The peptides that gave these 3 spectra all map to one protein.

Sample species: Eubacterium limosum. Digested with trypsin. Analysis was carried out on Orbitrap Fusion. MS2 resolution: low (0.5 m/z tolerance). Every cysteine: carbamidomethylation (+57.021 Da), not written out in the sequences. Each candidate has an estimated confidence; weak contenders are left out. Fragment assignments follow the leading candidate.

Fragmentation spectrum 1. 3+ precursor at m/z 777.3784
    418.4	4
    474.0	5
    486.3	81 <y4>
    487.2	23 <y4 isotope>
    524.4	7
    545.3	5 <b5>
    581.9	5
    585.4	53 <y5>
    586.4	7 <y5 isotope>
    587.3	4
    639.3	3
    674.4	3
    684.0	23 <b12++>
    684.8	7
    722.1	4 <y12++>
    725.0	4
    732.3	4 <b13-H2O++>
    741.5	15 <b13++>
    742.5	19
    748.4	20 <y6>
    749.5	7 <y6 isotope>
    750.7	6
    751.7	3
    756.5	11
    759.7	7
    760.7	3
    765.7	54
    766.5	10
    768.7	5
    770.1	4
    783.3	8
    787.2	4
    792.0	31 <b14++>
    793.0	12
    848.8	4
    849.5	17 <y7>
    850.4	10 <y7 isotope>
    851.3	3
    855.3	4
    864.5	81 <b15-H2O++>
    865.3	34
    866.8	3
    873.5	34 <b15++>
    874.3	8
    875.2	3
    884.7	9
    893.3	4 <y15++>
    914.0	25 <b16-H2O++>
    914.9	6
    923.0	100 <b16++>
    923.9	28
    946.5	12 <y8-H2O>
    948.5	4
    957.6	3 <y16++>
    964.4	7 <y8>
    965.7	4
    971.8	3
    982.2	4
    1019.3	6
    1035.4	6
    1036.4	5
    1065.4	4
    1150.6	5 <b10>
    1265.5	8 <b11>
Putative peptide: VGFLQQNTFDDTDTYVPLEK
Probability correct: 99%
Next best: nothing close

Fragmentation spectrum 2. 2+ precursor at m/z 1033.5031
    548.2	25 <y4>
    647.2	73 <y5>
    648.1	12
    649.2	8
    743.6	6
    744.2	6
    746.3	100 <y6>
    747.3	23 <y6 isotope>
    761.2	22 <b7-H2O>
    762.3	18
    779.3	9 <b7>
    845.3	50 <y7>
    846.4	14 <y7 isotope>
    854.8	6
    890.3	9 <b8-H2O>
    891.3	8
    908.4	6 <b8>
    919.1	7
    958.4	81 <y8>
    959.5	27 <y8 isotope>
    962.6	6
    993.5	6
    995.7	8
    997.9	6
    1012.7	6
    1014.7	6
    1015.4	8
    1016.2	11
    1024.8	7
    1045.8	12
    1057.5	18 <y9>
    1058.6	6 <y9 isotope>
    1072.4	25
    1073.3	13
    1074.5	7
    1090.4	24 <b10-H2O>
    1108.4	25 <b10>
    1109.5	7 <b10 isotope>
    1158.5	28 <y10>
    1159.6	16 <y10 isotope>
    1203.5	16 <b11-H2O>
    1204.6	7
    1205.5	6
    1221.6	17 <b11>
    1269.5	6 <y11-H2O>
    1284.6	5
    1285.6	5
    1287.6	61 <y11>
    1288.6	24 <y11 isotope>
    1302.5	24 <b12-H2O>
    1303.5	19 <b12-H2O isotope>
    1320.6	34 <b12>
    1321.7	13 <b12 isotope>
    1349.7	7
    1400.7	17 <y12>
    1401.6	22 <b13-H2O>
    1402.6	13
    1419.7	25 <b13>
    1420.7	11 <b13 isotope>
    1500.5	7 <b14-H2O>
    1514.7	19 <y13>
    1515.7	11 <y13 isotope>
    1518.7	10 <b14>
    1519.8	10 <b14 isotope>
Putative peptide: EDGSYNIETVLVVVEDER
Probability correct: 99%
Next best: nothing close

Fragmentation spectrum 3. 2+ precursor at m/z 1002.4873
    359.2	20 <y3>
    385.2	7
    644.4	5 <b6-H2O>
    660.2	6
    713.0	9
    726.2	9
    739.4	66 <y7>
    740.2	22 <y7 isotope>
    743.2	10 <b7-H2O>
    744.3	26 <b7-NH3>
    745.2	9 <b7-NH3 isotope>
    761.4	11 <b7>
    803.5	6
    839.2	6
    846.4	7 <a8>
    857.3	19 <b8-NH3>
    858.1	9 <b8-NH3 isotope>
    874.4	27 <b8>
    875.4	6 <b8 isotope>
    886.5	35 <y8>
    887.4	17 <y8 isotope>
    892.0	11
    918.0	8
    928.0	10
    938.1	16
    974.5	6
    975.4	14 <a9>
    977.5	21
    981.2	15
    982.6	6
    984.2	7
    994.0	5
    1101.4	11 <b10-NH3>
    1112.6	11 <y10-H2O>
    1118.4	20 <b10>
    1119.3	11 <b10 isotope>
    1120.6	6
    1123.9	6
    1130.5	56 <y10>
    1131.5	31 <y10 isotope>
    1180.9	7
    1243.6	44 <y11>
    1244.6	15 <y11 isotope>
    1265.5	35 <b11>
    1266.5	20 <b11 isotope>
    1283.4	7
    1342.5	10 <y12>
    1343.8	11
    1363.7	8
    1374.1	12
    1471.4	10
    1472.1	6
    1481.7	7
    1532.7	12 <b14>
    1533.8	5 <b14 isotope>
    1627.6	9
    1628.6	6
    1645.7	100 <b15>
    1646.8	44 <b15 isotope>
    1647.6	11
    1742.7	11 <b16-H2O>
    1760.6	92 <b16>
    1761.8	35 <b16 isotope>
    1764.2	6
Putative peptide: GNEMTEVIEDFPGLIDPK
Probability correct: 99%
Next best: nothing close

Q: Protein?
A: V-type ATP synthase alpha chain (atpA, A0AAC9QWM9).

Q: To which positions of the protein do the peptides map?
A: EDGSYNIETVLVVVEDER (170-187), GNEMTEVIEDFPGLIDPK (271-288), VGFLQQNTFDDTDTYVPLEK (504-523).

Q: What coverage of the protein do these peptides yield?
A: 56/595 residues (9%).